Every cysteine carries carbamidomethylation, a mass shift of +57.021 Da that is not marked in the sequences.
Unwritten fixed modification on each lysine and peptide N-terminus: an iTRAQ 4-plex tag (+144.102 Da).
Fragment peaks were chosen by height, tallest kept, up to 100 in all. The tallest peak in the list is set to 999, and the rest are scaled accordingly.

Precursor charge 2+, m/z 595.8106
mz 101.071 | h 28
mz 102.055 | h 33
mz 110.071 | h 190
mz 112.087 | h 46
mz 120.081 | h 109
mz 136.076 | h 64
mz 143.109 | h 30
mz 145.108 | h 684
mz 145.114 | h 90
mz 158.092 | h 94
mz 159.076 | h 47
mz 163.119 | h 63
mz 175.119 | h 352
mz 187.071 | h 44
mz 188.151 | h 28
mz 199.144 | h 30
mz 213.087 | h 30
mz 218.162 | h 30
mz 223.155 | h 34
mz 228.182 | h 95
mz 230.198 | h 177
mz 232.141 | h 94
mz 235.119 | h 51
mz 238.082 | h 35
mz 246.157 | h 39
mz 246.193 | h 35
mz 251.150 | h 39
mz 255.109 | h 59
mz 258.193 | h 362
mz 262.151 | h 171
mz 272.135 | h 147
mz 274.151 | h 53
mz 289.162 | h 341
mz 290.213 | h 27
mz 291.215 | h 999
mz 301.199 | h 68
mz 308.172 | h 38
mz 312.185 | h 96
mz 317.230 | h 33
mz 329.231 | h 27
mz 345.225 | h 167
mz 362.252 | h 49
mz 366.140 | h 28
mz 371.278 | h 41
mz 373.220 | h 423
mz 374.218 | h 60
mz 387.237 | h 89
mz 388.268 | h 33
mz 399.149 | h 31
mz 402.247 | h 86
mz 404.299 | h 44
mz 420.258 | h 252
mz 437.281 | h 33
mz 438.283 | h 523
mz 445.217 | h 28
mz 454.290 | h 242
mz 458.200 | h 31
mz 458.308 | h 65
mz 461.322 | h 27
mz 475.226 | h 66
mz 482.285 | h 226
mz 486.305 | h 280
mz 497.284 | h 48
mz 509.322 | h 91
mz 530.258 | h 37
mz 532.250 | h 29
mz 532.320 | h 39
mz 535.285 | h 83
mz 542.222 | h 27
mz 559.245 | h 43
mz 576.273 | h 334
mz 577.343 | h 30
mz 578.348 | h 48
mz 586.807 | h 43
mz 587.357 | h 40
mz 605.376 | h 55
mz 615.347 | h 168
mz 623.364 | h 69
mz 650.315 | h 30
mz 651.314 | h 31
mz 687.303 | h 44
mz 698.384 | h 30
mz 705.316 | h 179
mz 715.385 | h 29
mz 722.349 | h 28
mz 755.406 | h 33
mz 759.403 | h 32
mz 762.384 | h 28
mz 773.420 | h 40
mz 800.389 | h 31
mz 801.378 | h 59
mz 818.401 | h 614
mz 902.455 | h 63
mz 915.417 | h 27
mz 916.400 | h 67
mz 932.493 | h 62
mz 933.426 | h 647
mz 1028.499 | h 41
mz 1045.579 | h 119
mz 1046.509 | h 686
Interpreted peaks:
* 145.108 = intact tag
* 933.426 = y8
* 818.401 = y7
* 373.220 = b2
* 258.193 = b1
* 175.119 = y1
* 289.162 = y2
* 576.273 = y5
* 486.305 = b3
* 705.316 = y6
* 230.198 = a1
* 615.347 = b4
* 345.225 = a2
* 272.135 = y2-NH3
* 158.092 = y1-NH3
* 916.400 = y8-NH3
* 475.226 = y4
* 458.308 = a3
* 902.455 = b7
* 801.378 = y7-NH3
* 159.076 = internal TG
* 112.087 = imm R-NH3
* 687.303 = y6-H2O
* 187.071 = internal GE
* 586.807 = prec-H2O²⁺
* 559.245 = y5-NH3
* 773.420 = b6
* 102.055 = imm E
* 755.406 = b6-H2O
* 800.389 = y7-H2O
* 458.200 = y4-NH3
* 698.384 = b5-H2O
* 915.417 = y8-H2O
Candidates:
1. IDLETGENR | 0.99
PTMs: only the fixed ones
Formula: C46[13C]3H83N14[15N]O19
Bond coverage: 8 of 8
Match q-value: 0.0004
From protein: Prolow-density lipoprotein receptor-related protein 1 (Lrp1, Q91ZX7)
Taxon: Mus musculus
Measured neutral mass: 1189.607 Da

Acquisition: Sample source (organism): Mus musculus. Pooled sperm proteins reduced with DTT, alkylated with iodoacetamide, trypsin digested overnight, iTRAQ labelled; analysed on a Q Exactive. Sample details: material: sperm; itraq mix: Cmtm4 knockout and wild type. Protease for the digest: trypsin. Instrument = Q Exactive.